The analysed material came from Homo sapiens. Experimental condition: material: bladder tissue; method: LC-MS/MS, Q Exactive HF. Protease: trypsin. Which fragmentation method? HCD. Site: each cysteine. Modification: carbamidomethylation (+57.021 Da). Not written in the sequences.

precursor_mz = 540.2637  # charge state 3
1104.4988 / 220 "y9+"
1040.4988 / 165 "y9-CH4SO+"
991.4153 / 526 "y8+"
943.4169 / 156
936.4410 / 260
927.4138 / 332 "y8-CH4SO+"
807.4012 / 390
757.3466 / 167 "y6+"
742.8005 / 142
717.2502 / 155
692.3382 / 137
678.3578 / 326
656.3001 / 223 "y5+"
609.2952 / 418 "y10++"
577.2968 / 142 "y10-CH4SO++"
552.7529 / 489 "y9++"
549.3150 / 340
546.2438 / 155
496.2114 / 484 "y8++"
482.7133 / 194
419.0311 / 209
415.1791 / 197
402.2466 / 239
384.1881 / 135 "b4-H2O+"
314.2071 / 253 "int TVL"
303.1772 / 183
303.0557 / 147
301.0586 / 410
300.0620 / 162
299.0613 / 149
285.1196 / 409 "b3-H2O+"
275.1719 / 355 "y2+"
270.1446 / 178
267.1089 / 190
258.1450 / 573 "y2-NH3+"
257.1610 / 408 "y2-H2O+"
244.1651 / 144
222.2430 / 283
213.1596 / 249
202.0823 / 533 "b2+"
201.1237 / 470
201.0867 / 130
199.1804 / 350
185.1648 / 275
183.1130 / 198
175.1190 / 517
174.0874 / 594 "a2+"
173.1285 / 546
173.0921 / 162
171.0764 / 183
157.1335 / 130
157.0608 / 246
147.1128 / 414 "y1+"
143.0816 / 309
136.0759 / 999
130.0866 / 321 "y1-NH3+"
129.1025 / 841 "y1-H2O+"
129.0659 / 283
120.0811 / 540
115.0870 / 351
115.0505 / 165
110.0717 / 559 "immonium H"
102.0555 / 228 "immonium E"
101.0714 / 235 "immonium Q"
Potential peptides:
1. NSTVLLSM(+15.99)THEDQK (confidence 99%)
Elemental formula: C66H111N19O26S
Theoretical neutral mass: 1617.7668 Da
Error: +1.5 ppm
Explained intensity: 45%
Protein: Rho guanine nucleotide exchange factor 5 (ARHGEF5, Q12774)
Protein positions: 1161-1174
Organism: Homo sapiens
Measured neutral mass: 1617.769 Da
Stretches of unproven order: N1-S2, T3-V4, S7-M8, H10-D12